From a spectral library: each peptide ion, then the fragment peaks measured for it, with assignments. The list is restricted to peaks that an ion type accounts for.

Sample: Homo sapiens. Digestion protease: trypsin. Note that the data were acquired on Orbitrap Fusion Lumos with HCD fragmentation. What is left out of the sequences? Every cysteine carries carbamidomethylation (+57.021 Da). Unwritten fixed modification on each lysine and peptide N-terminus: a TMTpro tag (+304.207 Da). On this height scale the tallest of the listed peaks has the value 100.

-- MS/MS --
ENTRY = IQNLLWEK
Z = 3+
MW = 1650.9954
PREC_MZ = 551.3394
M/Z,I,Annotation
660.40,100,b3
766.44,51,y3
580.36,49,y2
773.48,48,b4
451.32,42,y1
159.09,41,W immonium
546.36,33,b2
418.30,30,b1
886.57,28,b5
375.21,11,y3-NH3^2
562.35,10,y2-H2O
745.49,10,a4
879.53,8,y4
632.40,7,a3
305.21,7,tag ion
390.30,4,a1
858.57,4,a5
272.18,3,internal-LW-CO
300.17,2,internal-LW
869.54,2,b5-NH3
749.41,2,y3-NH3
316.13,2,internal-WE
243.11,2,internal-QN
518.36,1,a2
383.72,1,y3^2
288.13,1,internal-WE-CO
748.43,1,y3-H2O
643.37,1,b3-NH3
356.19,1,internal-QNL
ID confidence: near certain

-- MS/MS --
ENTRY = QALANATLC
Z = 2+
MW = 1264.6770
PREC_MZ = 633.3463
M/Z,I,Annotation
179.05,100,y1
617.39,94,b3
688.43,82,b4
504.31,76,b2
956.55,46,b7-H2O
802.47,43,b5
292.13,42,y2
873.51,34,b6
433.27,27,b1
974.56,25,b7
269.12,20,internal-NAT-H2O
186.09,14,internal-AN
589.40,9,a3
187.14,7,internal-TL-CO
946.56,6,a7
774.48,5,a5
845.52,4,a6
405.28,4,a1
476.32,4,a2
660.44,3,a4
305.21,3,tag ion
1069.63,3,b8-H2O
158.09,3,internal-AN-CO
215.14,3,internal-TL
257.12,3,internal-ANA
1087.64,2,b8
393.18,2,y3
299.17,2,internal-LAN
287.14,2,internal-NAT
ID confidence: near certain

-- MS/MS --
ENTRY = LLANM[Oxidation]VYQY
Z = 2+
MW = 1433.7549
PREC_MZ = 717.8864
M/Z,I,Annotation
292.13,100,y2-H2O
863.50,99,b5
136.08,93,Y immonium
602.42,60,b3
531.38,49,b2
962.57,45,b6
418.30,39,b1
293.11,34,y2-NH3
799.50,32,b5-CH4SO
898.57,22,b6-CH4SO
934.57,14,a6
1125.63,13,b7
310.14,11,y2
182.08,11,y1
1061.63,9,b7-CH4SO
305.21,7,tag ion
390.30,7,a1
456.18,6,y3-NH3
1097.63,5,a7
333.12,4,internal-ANM[Oxidation]
299.17,4,internal-LAN
945.54,4,b6-NH3
473.20,4,y3
361.15,3,internal-NM[Oxidation]V
574.43,2,a3
698.45,2,b4-H2O
410.17,2,internal-M[Oxidation]VY
503.39,2,a2
ID confidence: near certain

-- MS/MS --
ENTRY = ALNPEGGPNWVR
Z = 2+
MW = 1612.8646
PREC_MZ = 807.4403
M/Z,I,Annotation
1011.50,100,y9
603.38,87,b3
785.41,68,y7
376.25,64,b1
1238.63,51,y11
1125.54,50,y10
175.12,41,y1
489.34,38,b2
305.21,33,tag ion
798.93,33,p-NH3^2
829.48,24,b5
348.26,20,a1
886.49,18,b6
994.47,17,y9-NH3
1108.51,16,y10-NH3
943.52,15,b7
159.09,15,W immonium
1154.61,14,b9
768.38,10,y7-NH3
801.48,8,a5
575.38,8,a3
798.43,7,p-H2O^2
ID confidence: near certain

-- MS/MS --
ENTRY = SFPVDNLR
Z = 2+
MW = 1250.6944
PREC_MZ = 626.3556
M/Z,I,Annotation
402.25,100,y3
539.32,39,b2
850.46,37,b5
175.12,34,y1
713.39,23,y6
964.51,19,b6
392.25,17,b1
860.46,15,y7
305.21,13,tag ion
735.44,11,b4
385.22,11,y3-NH3
696.37,10,y6-NH3
511.32,8,a2
312.16,7,internal-PVD
288.20,6,y2
271.18,6,y2-NH3
617.35,5,p-H2O^2
608.38,5,a3
426.20,5,internal-PVDN
500.25,5,y4-NH3
158.09,5,y1-NH3
521.30,5,b2-H2O
517.27,4,y4
843.44,3,y7-NH3
707.44,3,a4
539.28,3,internal-PVDNL
ID confidence: near certain